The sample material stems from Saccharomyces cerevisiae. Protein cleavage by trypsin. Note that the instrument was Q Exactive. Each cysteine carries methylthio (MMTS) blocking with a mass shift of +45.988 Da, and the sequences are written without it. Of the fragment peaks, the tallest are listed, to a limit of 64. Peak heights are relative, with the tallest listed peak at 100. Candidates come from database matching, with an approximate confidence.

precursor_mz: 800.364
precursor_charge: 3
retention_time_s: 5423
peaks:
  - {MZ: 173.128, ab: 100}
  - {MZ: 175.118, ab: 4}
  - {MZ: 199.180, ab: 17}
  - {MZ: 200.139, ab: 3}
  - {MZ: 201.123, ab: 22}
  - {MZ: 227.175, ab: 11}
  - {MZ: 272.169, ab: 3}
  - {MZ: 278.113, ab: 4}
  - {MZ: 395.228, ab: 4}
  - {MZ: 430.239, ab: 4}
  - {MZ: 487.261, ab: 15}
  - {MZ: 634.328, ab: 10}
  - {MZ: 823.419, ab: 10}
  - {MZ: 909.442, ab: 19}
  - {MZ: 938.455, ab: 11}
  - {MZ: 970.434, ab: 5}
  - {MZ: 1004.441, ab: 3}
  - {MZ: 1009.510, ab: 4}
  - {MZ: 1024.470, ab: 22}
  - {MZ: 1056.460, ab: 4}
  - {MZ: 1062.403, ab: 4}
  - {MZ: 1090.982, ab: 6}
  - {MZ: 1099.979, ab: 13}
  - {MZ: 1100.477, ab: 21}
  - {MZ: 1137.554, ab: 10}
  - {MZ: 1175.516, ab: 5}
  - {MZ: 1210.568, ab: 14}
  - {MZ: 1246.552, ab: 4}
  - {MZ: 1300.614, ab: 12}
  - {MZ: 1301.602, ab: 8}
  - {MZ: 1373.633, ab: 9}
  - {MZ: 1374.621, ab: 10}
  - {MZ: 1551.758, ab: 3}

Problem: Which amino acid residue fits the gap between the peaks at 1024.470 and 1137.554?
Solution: The separation is 113.084, consistent with leucine or isoleucine (L/I) at residue mass 113.084.

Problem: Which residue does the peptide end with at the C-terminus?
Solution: R, arginine.

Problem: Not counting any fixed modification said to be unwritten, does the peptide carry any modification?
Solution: Nope.

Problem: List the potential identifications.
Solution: SISGDASETNHYIDSSTFGPASR (confidence 99%)

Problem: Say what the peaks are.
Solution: 173.13 -> a2; 201.12 -> b2; 1024.47 -> y10; 1100.48 -> y21++ 13C; 909.44 -> y9; 487.26 -> y5; 1099.98 -> y21++; 1300.61 -> y12; 1137.55 -> y11; 634.33 -> y6; 1090.98 -> y21-H2O++; 970.43 -> y18++; 430.24 -> y4; 1056.46 -> y20++; 175.12 -> y1

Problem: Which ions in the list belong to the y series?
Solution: y1, y4, y5, y6, y9, y10, y11, y12, y18, y20 and y21.